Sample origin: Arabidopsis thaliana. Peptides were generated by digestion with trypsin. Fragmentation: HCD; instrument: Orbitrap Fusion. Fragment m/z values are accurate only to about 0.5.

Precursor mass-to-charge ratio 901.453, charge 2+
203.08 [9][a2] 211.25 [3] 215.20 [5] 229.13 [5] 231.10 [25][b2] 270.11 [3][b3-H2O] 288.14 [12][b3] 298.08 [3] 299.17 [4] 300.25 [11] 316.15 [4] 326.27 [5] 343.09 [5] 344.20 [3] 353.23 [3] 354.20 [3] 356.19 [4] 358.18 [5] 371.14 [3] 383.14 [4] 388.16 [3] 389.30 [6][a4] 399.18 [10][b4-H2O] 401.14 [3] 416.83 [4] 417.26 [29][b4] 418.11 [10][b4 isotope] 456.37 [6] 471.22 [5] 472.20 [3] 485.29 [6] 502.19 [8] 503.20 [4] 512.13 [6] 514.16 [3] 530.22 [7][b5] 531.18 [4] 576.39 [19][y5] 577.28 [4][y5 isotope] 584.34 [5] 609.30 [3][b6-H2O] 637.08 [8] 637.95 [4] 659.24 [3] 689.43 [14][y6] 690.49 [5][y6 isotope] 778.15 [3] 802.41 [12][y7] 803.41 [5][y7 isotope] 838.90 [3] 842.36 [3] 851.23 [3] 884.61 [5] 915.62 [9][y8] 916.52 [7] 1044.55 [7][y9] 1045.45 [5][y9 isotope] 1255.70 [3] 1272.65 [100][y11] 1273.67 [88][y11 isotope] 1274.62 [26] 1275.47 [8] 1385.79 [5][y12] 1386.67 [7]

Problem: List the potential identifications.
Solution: TEGEIPMELLLGQSER (0.99)

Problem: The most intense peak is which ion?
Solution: The identity of the m/z 1272.65 peak is y11: the last 11 residues (PMELLLGQSER), charge 1+.

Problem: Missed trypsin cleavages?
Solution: No site was missed.

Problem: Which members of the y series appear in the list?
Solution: y5, y6, y7, y8, y9, y11 and y12.